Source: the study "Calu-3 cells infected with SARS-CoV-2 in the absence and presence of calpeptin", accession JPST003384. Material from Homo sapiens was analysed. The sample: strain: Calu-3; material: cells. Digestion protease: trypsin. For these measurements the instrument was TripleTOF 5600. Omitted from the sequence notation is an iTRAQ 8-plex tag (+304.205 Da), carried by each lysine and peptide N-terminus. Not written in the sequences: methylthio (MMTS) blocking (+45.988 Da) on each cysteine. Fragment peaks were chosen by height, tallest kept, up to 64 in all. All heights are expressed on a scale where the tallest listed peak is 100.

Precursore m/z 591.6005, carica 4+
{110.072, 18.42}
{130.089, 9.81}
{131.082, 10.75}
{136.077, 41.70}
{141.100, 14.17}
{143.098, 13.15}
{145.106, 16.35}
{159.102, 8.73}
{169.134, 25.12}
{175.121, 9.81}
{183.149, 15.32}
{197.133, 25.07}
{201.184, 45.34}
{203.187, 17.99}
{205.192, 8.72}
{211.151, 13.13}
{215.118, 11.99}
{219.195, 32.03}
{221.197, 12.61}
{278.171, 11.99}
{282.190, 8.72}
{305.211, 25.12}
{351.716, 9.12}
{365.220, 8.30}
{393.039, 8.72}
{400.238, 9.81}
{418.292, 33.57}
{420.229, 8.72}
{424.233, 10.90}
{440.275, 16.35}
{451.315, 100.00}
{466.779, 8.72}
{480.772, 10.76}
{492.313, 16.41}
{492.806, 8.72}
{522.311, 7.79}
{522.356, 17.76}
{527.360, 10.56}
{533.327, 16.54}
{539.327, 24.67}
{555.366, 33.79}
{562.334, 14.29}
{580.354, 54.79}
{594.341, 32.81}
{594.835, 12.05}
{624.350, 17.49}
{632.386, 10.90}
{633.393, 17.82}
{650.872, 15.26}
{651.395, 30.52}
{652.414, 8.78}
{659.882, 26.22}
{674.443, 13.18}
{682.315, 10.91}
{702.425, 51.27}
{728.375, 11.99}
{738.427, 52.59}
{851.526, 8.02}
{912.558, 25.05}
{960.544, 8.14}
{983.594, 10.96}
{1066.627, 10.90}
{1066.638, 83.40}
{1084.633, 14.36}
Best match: REEQIVQLLNSVQAK [90%]
Chemical formula: C89[13C]14H179N29[15N]2O31; Calculated mass: 2362.3794 Da; Mass error: -2.7 ppm; Explained intensity: 27%; Bonds covered: 6 of 14; Measured neutral mass: 2362.373 Da; Stretches of unproven order: R1-Q4, V6-Q7, L9-Q13
Interpreted peaks:
{110.072, 18.42} "n/a"
{130.089, 9.81} "n/a"
{131.082, 10.75} "n/a"
{136.077, 41.70} "n/a"
{141.100, 14.17} "n/a"
{143.098, 13.15} "n/a"
{145.106, 16.35} "n/a"
{159.102, 8.73} "n/a"
{169.134, 25.12} "n/a"
{175.121, 9.81} "n/a"
{183.149, 15.32} "n/a"
{197.133, 25.07} "n/a"
{201.184, 45.34} "n/a"
{203.187, 17.99} "n/a"
{205.192, 8.72} "n/a"
{211.151, 13.13} "n/a"
{215.118, 11.99} "n/a"
{219.195, 32.03} "n/a"
{221.197, 12.61} "n/a"
{278.171, 11.99} "n/a"
{282.190, 8.72} "n/a"
{305.211, 25.12} "whole tag"
{351.716, 9.12} "n/a"
{365.220, 8.30} "n/a"
{393.039, 8.72} "n/a"
{400.238, 9.81} "n/a"
{418.292, 33.57} "n/a"
{420.229, 8.72} "n/a"
{424.233, 10.90} "b4(2+)"
{440.275, 16.35} "n/a"
{451.315, 100.00} "y1"
{466.779, 8.72} "y6-18(2+)"
{480.772, 10.76} "b5(2+)"
{492.313, 16.41} "n/a"
{492.806, 8.72} "n/a"
{522.311, 7.79} "n/a"
{522.356, 17.76} "y2"
{527.360, 10.56} "n/a"
{533.327, 16.54} "n/a"
{539.327, 24.67} "n/a"
{555.366, 33.79} "n/a"
{562.334, 14.29} "n/a"
{580.354, 54.79} "y8-17(2+)"
{594.341, 32.81} "b7(2+)"
{594.835, 12.05} "n/a"
{624.350, 17.49} "n/a"
{632.386, 10.90} "n/a"
{633.393, 17.82} "y3-17"
{650.872, 15.26} "b8(2+)"
{651.395, 30.52} "n/a"
{652.414, 8.78} "n/a"
{659.882, 26.22} "n/a"
{674.443, 13.18} "n/a"
{682.315, 10.91} "n/a"
{702.425, 51.27} "y10(2+)"
{728.375, 11.99} "n/a"
{738.427, 52.59} "n/a"
{851.526, 8.02} "n/a"
{912.558, 25.05} "n/a"
{960.544, 8.14} "b5"
{983.594, 10.96} "n/a"
{1066.627, 10.90} "n/a"
{1066.638, 83.40} "n/a"
{1084.633, 14.36} "n/a"